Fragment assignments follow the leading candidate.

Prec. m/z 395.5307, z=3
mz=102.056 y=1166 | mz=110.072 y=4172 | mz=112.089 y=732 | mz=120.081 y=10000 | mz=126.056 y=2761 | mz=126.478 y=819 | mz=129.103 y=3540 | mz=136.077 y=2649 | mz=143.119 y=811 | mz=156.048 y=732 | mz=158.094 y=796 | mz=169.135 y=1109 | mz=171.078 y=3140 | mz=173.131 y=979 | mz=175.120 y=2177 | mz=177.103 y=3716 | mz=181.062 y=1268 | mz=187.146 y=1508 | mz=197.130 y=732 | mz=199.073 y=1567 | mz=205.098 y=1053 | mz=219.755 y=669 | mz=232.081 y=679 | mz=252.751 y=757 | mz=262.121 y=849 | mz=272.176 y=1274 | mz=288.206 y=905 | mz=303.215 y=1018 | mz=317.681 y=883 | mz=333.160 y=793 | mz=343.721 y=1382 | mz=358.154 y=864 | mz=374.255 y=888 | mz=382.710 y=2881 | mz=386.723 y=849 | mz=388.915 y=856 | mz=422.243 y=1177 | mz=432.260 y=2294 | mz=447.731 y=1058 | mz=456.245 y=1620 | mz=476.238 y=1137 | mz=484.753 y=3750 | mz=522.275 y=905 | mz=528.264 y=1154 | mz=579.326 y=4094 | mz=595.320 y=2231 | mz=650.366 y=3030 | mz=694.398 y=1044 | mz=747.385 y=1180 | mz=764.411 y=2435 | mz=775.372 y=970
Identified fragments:
mz,ion
303.215,y(2)
432.260,y(3)
579.326,y(4)
650.366,y(5)
764.411,y(6)
382.710,y(6)^2
456.245,y(7)^2
484.753,y(8)^2
528.264,y(9)^2
129.103,y(1)-18
747.385,y(6)-17
447.731,y(7)-17^2
476.238,y(8)-17^2
199.073,b(2)-18
102.056,a(1)
177.103,int GF-28
205.098,int GF
262.121,int FN
333.160,int FNA
112.089,immonium R-17
120.081,immonium F
Best match: ESGFNAFERK
Assignment confidence: firm
PTMs: none | Formula: C52H77N15O17 | Monoisotopic mass: 1183.5622 Da | Species: Acididesulfobacillus acetoxydans | Observed mass: 1183.570 Da | Stretches of unproven order: R9-K10

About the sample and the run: Source organism: Acididesulfobacillus acetoxydans. Sample conditions: strain: DSM 29876; material: cells; medium: anoxic basal medium with glycerol and yeast extract; time: mid-exponential phase; treatment: nitrate as electron acceptor (20 mM nitrate). The digest was prepared with trypsin. Fragmentation: HCD; instrument: Orbitrap Exploris 480.